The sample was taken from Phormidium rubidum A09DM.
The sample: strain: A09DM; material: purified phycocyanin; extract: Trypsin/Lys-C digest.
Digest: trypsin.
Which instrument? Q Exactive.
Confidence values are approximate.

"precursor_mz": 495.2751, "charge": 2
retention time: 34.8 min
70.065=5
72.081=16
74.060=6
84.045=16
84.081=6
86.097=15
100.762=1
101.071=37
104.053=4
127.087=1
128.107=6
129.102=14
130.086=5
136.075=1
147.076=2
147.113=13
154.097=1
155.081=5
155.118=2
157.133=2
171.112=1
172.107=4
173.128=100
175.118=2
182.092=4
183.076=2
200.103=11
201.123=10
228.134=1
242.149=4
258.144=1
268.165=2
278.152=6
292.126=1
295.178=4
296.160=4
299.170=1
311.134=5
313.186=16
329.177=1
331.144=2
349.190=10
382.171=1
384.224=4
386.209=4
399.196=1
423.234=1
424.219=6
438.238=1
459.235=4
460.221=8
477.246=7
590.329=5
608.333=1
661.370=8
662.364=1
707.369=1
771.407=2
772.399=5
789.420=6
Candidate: TVQAIQAMK, probability 99%
Monoisotopic mass: 988.5376 Da | Precursor mass error: -1.9 ppm | Intensity explained: 82% | Backbone bonds with an ion: 7 of 8 | Observed mass: 988.536 Da | Order not shown by the fragments: T1-V2
Explained peaks: 147.113 [y1] | 278.152 [y2] | 349.190 [y3] | 477.246 [y4] | 590.329 [y5] | 661.370 [y6] | 789.420 [y7] | 201.123 [b2] | 329.177 [b3] | 129.102 [y1-H2O] | 130.086 [y1-NH3] | 459.235 [y4-H2O] | 460.221 [y4-NH3] | 772.399 [y7-NH3] | 74.060 [a1] | 173.128 [a2] | 172.107 [int(QA-CO)] | 200.103 [int(QA)] | 228.134 [int(VQ)] | 242.149 [int(IQ)] | 299.170 [int(VQA)] | 313.186 [int(QAI)] | 331.144 [int(QAM)] | 384.224 [int(AIQA)] | 72.081 [imm(V)] | 84.045 [imm(Q-NH3)] | 84.081 [imm(K-NH3)] | 86.097 [imm(L/I)] | 101.071 [imm(Q)] | 104.053 [imm(M)]